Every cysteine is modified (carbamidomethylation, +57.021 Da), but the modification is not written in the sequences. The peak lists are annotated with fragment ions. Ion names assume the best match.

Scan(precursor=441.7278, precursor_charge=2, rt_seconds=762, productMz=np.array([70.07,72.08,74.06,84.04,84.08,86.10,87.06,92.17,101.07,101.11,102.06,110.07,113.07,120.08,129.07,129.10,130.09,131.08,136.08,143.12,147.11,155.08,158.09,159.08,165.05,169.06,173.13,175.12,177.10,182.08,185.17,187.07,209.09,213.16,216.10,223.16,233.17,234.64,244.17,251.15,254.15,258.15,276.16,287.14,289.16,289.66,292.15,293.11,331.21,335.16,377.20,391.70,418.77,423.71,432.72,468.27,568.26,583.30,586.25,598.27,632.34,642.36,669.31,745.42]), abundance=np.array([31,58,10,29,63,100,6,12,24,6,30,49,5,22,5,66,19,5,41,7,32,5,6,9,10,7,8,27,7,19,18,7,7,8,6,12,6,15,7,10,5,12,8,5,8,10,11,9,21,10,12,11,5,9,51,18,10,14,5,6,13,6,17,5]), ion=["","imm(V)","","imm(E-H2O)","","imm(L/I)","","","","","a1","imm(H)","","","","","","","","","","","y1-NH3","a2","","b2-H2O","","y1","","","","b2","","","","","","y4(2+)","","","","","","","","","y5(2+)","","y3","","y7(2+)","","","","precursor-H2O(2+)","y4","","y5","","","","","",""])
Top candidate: EGIDHGVR, almost certain, 99%
Chemical formula: C36H59N13O13 | Monoisotopic mass: 881.4355 Da | Bonds covered: 6 of 7 | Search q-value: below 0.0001 | Protein: Isoform 4 of Mitochondrial adenyl nucleotide antiporter SLC25A25 (Slc25a25, A2ASZ8-4) | Position in protein: 23-30 | Order not fixed by the main ion series: G6-V7

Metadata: Organism(s): Mus musculus. Experimental condition: material: brain tryptic digest; dose: 100 ng peptide injected. Protease used: trypsin. Which instrument and fragmentation? Q Exactive and HCD.